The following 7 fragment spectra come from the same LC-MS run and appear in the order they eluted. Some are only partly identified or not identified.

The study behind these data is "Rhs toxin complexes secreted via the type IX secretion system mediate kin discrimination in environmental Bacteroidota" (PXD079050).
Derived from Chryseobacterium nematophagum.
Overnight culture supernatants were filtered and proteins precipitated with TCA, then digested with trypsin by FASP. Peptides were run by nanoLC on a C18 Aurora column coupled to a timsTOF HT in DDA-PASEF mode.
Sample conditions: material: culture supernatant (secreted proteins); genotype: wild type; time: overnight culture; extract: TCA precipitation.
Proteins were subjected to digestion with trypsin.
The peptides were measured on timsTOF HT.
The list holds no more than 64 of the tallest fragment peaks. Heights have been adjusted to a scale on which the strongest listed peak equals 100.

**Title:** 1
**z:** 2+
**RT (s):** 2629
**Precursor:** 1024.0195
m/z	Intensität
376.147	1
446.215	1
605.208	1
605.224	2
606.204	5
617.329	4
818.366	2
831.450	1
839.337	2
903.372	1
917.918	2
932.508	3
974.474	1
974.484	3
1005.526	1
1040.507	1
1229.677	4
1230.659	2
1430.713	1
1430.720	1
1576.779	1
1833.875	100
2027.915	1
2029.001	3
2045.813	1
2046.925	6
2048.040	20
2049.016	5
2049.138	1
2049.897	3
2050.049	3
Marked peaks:
617.329: y5
831.450: y7
932.508: y8
1229.677: y11
974.484: y17^2
818.366: b7
1430.713: b13
Candidate: VIPYN(deam)DDPSITTIQDINK
Estimated confidence: 65%

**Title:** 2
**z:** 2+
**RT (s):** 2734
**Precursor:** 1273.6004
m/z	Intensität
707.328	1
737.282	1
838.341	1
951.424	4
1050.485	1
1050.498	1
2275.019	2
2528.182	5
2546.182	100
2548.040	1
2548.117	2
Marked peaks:
737.282: y7
838.341: y8
951.424: y9
1050.485: y10
2275.019: y22
707.328: b7
2546.182: precursor
Candidate: TGLFSNSPTNYGSAVVLTC(cam)GSN(deam)GNK
Estimated confidence: 70%
Also possible: TGLFSNSPTNYGSAVVLTC(cam)GSNGN(deam)K [15%]
Source protein: Uncharacterized protein (D1632_15980, A0A3M7L8X8); Taxon: Chryseobacterium nematophagum

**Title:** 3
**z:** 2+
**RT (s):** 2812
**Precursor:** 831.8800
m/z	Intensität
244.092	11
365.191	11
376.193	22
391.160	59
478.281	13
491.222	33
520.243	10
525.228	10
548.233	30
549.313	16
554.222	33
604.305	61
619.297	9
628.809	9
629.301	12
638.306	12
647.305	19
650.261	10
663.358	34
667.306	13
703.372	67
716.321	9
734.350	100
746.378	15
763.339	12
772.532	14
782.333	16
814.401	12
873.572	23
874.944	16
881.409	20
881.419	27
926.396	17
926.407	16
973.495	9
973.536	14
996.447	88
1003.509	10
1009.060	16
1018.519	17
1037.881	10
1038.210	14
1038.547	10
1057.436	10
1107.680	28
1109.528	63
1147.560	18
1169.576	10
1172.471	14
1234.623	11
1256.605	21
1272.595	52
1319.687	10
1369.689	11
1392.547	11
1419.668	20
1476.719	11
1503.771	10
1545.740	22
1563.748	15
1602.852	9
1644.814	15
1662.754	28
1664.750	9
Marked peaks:
734.350: y7
881.419: y8
996.447: y9
1109.528: y10
1272.595: y11
1419.668: y12
244.092: b2
391.160: b3
554.222: b4
667.306: b5
782.333: b6
1662.754: precursor
Candidate: NEFYIN(deam)FPSNTMGK
Estimated confidence: 90%
Error: +3.5 ppm; Source protein: T9SS C-terminal target domain-containing protein (D1632_13320, A0A3M7L755); Taxon: Chryseobacterium nematophagum; Order taken from the database: N1-E2, P8-K14

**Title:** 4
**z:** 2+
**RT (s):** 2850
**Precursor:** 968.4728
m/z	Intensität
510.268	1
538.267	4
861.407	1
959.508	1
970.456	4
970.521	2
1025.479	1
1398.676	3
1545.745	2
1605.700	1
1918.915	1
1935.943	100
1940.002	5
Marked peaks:
1025.479: y9
1398.676: y12
1545.745: y13
538.267: b4
1605.700: b13
510.268: a4
1935.943: precursor
Candidate: KFDFPYLYDESQ(deam)AIAK
Estimated confidence: 80%

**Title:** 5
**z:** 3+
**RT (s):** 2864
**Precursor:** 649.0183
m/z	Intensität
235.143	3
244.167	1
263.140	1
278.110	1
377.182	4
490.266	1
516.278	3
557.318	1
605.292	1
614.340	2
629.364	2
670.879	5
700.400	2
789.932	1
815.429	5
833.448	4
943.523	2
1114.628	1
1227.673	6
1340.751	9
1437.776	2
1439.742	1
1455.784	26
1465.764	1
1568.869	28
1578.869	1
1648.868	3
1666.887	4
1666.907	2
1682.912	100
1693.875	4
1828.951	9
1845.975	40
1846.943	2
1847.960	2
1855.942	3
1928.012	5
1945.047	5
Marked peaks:
244.167: y2
516.278: y5
629.364: y6
700.400: y7
815.429: y8
943.523: y9
557.318: y11^2
1227.673: y12
614.340: y12^2
1340.751: y13
670.879: y13^2
1455.784: y14
1568.869: y15
1682.912: y16
1845.975: y17
263.140: b2
377.182: b3
490.266: b4
605.292: b5
1437.776: y14-H2O
833.448: y16-NH3^2
1828.951: y17-NH3
235.143: a2
1945.047: precursor
Candidate: VYNLDINGLKN(deam)ALSNAPK
Estimated confidence: 99%
Error: +0.7 ppm; Order taken from the database: G8-L9, S14-A16, P17-K18

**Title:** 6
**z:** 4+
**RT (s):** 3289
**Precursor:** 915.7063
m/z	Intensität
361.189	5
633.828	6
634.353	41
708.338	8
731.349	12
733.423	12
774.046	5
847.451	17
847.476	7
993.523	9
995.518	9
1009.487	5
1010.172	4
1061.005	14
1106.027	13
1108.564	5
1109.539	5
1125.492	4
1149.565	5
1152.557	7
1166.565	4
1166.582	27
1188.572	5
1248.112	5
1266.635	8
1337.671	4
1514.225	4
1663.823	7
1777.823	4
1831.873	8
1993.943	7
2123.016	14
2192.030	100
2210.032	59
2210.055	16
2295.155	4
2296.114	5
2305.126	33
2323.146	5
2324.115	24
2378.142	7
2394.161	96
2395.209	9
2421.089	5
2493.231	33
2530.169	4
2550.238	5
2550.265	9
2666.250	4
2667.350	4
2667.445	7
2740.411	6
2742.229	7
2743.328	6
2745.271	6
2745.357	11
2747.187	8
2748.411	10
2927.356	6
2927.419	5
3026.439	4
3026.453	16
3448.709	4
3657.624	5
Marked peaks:
634.353: y6
733.423: y7
995.518: y9
1266.635: y12
633.828: y12^2
1337.671: y13
731.349: b14^2
1993.943: b19
2123.016: b20
708.338: b20^3
2210.055: b21
2323.146: b22
2394.161: b23
2493.231: b24
2550.265: b25
2927.356: b28
3026.453: b29
1009.487: b29^3
1149.565: y11-H2O
2192.030: b21-H2O
2305.126: b22-H2O
1188.572: b23-H2O^2
Candidate: VTVNGVSQEVSHSHASNFLESIAVGDFN(deam)VPAGYVK
Estimated confidence: 40%

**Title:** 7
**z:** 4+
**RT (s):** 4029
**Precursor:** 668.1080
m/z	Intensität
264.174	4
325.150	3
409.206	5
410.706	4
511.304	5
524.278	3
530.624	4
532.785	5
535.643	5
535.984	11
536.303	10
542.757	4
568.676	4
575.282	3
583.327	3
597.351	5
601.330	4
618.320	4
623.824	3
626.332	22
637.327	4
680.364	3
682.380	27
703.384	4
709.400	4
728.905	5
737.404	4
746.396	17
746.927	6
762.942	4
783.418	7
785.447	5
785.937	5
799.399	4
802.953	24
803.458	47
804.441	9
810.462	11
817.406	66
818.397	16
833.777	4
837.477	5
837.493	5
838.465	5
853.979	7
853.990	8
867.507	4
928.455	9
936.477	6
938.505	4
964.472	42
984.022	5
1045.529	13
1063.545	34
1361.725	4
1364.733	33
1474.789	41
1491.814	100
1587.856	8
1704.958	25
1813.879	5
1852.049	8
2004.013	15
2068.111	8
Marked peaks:
709.400: y6
837.477: y7
511.304: y9^2
626.332: y11^2
1364.733: y12
803.458: y14^2
1704.958: y15
1852.049: y16
984.022: y17^2
2068.111: y18
601.330: b6
817.406: b8
409.206: b8^2
964.472: b9
1063.545: b10
1474.789: y13-H2O
1587.856: y14-H2O
583.327: b6-H2O
799.399: b8-H2O
1045.529: b10-H2O
936.477: a9
Candidate: KAVNTSTDFVIQLDN(deam)AIKNSYVVK isolated at M+1
Estimated confidence: 85%
Order taken from the database: K1-S6, I11-Q12, D14-N15, A16-I17, N19-K24